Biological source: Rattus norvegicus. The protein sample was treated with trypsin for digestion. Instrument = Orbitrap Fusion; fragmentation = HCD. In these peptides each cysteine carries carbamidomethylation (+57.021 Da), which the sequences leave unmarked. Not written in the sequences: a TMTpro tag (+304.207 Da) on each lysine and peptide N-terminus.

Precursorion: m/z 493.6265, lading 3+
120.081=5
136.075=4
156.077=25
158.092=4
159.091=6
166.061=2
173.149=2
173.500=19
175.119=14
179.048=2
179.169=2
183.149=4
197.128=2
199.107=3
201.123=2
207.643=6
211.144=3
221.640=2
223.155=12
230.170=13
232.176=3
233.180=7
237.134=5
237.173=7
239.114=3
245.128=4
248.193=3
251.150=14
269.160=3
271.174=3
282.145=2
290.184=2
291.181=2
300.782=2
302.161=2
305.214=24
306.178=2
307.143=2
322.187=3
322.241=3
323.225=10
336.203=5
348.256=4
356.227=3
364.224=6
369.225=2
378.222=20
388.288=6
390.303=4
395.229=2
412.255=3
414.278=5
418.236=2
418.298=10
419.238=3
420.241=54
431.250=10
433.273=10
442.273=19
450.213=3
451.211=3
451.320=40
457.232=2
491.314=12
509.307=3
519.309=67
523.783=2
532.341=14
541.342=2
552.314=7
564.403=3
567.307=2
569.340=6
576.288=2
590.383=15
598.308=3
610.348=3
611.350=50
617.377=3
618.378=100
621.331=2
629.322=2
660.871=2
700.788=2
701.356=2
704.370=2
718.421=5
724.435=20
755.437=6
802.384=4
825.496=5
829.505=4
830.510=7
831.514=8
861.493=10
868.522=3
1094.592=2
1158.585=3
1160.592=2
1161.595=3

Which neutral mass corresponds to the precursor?
The m/z less the proton mass (1.00728), all multiplied by 3, is 1477.858 Da.

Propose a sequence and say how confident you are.
DVVHLCK (99%)

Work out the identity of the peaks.
223.155 = int HL-CO, 237.134 = int VH, 251.150 = int HL, 305.214 = whole tag, 306.178 = y2++, 336.203 = int VVH, 378.222 = b4++, 420.241 = b1, 431.250 = y4++, 451.320 = y1, 491.314 = a2, 519.309 = b2, 590.383 = a3, 611.350 = y2, 618.378 = b3, 724.435 = y3, 755.437 = b4, 861.493 = y4, 868.522 = b5

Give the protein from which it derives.
Threonine synthase-like 2 (Thnsl2, Q5M7T9), residues 88 to 94.

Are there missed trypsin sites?
Count: 0.

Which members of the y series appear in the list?
y1, y2, y3 and y4.